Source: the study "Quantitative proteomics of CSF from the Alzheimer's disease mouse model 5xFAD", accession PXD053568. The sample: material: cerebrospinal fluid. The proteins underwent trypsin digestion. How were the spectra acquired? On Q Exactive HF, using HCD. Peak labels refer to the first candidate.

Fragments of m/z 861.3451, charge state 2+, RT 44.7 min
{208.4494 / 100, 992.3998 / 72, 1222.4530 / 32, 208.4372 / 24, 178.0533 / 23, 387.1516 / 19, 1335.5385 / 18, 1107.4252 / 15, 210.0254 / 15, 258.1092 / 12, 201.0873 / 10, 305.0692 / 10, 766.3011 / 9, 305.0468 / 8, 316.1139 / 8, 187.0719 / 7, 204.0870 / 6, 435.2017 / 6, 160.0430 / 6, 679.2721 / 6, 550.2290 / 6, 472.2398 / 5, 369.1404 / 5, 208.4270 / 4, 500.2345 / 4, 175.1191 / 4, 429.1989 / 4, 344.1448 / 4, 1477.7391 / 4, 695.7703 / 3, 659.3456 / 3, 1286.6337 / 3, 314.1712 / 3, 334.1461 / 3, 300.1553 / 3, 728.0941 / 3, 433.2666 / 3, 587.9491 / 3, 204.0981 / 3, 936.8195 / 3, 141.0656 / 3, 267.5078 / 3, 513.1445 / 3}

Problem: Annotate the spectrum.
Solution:
175.1191	y1 +R
435.2017	y3 +ME
550.2290	y4 +D
679.2721	y5 +E
766.3011	y6 +S
992.3998	y8 +PE
1107.4252	y9 +D
1222.4530	y10 +D
1335.5385	y11 +L
187.0719	b2 +AD
258.1092	b3 +A
387.1516	b4 +E
500.2345	b5 +L
369.1404	b4-18
472.2398	a5
201.0873	AE internal
314.1712	AEL internal
316.1139	DAE internal
344.1448	LDD internal
429.1989	DAEL internal

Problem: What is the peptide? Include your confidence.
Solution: ADAELDDPESEDMER
Est. probability: 0.99

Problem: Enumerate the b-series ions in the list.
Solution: b2, b3, b4 and b5.

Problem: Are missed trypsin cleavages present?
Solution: None present.

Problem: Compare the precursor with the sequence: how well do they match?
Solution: Theory gives m/z 861.3440; the error is then +1.3 ppm.